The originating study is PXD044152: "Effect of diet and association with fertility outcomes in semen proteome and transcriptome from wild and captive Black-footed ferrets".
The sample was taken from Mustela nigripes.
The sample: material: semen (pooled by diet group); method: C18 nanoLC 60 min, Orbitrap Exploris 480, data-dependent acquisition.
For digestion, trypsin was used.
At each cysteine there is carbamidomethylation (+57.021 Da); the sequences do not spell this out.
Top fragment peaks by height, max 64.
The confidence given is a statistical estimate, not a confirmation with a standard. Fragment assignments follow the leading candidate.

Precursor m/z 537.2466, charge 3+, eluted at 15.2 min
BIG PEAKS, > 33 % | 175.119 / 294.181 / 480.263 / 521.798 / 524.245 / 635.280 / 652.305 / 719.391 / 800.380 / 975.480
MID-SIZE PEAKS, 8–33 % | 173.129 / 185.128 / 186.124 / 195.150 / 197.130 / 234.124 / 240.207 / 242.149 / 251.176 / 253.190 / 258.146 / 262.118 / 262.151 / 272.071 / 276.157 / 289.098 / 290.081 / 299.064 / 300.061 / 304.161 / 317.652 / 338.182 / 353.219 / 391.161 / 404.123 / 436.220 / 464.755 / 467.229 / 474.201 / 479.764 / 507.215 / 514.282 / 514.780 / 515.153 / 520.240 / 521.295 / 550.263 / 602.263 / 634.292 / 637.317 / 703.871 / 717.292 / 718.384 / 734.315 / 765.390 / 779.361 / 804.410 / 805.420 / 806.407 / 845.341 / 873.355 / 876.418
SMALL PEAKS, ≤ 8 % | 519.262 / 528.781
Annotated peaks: {"175.119": "y1", "185.128": "b2", "304.161": "y2", "317.652": "y5-H2O^2", "404.123": "internal-CQD", "467.229": "y3", "474.201": "b4", "507.215": "y4-NH3", "524.245": "y4", "602.263": "b5", "634.292": "y5-H2O", "635.280": "y5-NH3", "652.305": "y5", "717.292": "b6", "765.390": "y6", "845.341": "b7", "876.418": "y7-NH3"}
Peptide matches:
  LAECQDQLQGYER 0.99
Calculated mass: 1608.7202 Da
Intensity explained: 35%
Bond coverage: 10 of 12
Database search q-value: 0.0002
Protein match: Outer dense fiber protein 2 (ODF2, A0A8U0SXH3)
Protein positions: 693-705
Order not fixed by the main ion series: L1-A2, E3-C4
Probably co-isolated: SGKYDLDFK, 2+, precursor 536.77. Ions: y2 294.181, b4 436.220, y5 637.317, b7 779.361, y6 800.380